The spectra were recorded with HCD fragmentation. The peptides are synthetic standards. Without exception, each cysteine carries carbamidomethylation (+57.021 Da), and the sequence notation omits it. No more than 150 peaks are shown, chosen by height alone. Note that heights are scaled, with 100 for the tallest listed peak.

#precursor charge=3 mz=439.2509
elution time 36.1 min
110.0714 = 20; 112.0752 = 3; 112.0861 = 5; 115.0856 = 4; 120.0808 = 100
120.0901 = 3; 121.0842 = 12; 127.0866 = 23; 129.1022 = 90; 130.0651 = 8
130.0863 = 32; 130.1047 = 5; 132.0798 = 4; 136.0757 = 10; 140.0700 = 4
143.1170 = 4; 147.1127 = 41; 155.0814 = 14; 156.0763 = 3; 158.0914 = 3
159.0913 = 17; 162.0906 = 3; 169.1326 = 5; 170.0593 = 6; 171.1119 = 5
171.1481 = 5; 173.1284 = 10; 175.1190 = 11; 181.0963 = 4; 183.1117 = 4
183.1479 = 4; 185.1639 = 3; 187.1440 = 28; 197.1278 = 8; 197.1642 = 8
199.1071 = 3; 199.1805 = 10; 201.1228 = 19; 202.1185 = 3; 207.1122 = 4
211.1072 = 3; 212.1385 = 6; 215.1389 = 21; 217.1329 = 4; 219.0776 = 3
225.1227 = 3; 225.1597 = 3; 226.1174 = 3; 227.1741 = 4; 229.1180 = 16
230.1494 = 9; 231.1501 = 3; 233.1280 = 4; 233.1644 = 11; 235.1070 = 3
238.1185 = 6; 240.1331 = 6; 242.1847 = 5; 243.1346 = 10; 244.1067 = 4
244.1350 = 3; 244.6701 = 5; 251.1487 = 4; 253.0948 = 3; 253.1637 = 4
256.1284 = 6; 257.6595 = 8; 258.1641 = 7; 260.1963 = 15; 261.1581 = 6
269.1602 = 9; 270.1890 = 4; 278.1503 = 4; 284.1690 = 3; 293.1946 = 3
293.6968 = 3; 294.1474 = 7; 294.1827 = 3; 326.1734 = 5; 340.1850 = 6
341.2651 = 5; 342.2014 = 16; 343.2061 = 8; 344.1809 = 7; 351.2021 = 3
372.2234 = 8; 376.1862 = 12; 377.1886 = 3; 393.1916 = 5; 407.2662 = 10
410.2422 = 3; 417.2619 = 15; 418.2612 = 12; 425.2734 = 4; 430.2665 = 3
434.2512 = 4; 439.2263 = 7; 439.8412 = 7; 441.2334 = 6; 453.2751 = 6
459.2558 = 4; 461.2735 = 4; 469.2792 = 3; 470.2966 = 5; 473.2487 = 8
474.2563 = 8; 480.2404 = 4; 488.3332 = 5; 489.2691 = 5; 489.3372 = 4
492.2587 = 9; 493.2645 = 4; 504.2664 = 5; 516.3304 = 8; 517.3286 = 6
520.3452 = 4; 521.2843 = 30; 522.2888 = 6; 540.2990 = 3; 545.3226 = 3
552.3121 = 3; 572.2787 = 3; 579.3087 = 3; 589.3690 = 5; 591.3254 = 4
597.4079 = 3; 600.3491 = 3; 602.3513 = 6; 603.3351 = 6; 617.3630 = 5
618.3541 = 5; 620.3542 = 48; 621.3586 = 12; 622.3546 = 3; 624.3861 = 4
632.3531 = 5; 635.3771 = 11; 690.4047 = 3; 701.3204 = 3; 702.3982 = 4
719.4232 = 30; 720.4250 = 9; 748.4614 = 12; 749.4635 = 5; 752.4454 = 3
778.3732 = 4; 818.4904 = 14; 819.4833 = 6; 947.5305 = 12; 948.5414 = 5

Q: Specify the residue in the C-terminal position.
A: K, that is, lysine.

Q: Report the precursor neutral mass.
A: 1314.731 Da, i.e. (m/z − 1.00728) × 3.

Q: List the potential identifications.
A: GPTLEVVVSRMK 99%

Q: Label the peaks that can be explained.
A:
m/z 112.0861: imm. R-NH3
m/z 127.0866: a2+
m/z 129.1022: y1-H2O+
m/z 130.0863: y1-NH3+
m/z 130.1047: y1-H2O+ M+1
m/z 147.1127: y1+
m/z 155.0814: b2+
m/z 238.1185: b3-H2O+
m/z 256.1284: b3+
m/z 278.1503: y2+
m/z 342.2014: int(LEV)
m/z 343.2061: int(VSR)
m/z 344.1809: int(TLE)
m/z 351.2021: b4-H2O+
m/z 434.2512: y3+
m/z 441.2334: int(PTLE)
m/z 480.2404: b5-H2O+
m/z 521.2843: y4+
m/z 522.2888: y4+ M+1
m/z 540.2990: int(PTLEV)
m/z 579.3087: b6-H2O+
m/z 620.3542: y5+
m/z 621.3586: y5+ M+1
m/z 702.3982: y6-NH3+
m/z 719.4232: y6+
m/z 720.4250: y6+ M+1
m/z 818.4904: y7+
m/z 947.5305: y8+
m/z 948.5414: y8+ M+1

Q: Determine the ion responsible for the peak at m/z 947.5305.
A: m/z 947.5305 is due to y8+, that is, the last 8 residues (EVVVSRMK), charge 1+.